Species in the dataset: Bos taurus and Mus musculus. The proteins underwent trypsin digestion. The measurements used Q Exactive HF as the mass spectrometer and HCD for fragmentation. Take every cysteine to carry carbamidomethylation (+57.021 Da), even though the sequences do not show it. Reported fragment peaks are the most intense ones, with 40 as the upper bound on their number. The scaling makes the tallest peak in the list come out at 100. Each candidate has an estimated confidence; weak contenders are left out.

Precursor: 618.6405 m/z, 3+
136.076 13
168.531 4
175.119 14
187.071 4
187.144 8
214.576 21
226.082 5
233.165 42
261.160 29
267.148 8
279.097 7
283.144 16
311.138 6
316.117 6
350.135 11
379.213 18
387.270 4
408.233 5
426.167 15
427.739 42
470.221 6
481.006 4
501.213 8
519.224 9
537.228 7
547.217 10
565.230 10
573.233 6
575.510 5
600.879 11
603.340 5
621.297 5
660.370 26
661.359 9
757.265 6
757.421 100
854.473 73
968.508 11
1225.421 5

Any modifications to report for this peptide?
No.

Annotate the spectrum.
757.421 y7
854.473 y8
427.739 y8^2+
233.165 a2
261.160 b2
660.370 y6
379.213 y7^2+
283.144 int FY-CO
426.167 int FYD
175.119 y1
136.076 imm Y
968.508 y9
350.135 int YDA
279.097 int YD
573.233 int FFYD
470.221 int PGSEV
311.138 int FY
408.233 b3
603.340 y5
387.270 y3
187.071 int DA

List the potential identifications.
IFFYDAENPPGSEVLR
Assignment confidence: very high, 99%